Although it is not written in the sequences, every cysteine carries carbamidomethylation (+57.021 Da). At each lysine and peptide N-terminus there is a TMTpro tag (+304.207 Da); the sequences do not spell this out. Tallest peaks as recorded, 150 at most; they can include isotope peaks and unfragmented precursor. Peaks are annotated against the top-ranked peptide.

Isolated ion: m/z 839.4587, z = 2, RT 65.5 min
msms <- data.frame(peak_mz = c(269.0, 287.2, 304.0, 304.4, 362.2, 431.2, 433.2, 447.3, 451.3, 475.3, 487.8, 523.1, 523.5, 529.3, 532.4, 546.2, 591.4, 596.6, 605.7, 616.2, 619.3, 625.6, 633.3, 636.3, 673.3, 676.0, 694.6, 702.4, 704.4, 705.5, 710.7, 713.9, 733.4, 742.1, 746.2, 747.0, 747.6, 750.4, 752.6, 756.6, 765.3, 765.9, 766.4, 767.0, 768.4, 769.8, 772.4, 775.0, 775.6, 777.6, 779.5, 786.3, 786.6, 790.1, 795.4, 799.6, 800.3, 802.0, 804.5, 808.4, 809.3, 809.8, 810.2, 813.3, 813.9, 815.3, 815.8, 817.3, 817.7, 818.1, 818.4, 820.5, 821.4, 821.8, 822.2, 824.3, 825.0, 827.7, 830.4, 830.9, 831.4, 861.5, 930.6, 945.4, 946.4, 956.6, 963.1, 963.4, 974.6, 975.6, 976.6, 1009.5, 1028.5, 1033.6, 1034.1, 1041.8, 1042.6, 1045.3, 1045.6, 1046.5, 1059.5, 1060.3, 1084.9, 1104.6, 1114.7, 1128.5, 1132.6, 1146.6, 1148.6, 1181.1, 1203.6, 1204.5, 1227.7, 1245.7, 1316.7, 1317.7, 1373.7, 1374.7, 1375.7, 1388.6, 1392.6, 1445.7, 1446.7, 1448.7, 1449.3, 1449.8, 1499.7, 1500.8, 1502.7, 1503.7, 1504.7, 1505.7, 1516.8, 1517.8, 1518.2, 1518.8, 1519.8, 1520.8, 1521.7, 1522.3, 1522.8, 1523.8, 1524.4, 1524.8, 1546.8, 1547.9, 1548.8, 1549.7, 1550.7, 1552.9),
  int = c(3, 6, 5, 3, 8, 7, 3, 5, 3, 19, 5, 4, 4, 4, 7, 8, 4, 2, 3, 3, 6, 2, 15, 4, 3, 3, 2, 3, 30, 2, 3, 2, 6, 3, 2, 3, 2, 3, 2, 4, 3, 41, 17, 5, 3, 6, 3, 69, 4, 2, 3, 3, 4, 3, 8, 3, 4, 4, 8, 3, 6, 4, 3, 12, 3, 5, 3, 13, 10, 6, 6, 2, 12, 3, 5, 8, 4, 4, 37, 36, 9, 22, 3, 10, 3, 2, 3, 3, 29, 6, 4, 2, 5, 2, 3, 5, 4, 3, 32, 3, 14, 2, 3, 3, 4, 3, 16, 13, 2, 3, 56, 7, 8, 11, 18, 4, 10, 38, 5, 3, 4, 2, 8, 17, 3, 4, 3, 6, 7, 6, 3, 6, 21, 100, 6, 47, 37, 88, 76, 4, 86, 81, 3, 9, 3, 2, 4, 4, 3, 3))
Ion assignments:
ion	m/z
b1	362.2
y3	433.2
a2	447.3
b2	475.3
y4-NH3	529.3
b3	532.4
y4	546.2
a4	591.4
y5	633.3
y6	704.4
b5	733.4
b12 2+	765.9
y7	817.3
parent-H2O 2+	830.4
b6	861.5
y8	945.4
y8 isotope	946.4
b7-H2O	956.6
b7	974.6
b7 isotope	975.6
b8	1045.6
b8 isotope	1046.5
y9	1059.5
y9 isotope	1060.3
b9-H2O	1114.7
b9	1132.6
y10	1146.6
y11	1203.6
y11 isotope	1204.5
b10-H2O	1227.7
b10	1245.7
y12	1316.7
y12 isotope	1317.7
b11	1374.7
b11 isotope	1375.7
Peptide: GLGSNQIASLERE 99%
Mods: only the fixed ones; Molecular formula: C64[13C]7H121N19[15N]2O25; Calculated mass: 1676.9018 Da; Bond coverage: 12 of 12; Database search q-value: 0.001; Precursor neutral mass: 1676.903 Da; Specificity: one end was not made by the enzyme

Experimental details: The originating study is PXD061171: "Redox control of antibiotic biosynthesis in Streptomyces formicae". The sample comes from Streptomyces formicae. Recorded for this sample: material: whole-cell biomass; medium: SFM agar; time: 5 days growth. Protein cleavage by trypsin. Acquisition details: instrument Orbitrap Eclipse, fragmentation CID. MS2 resolution: low (0.5 m/z tolerance).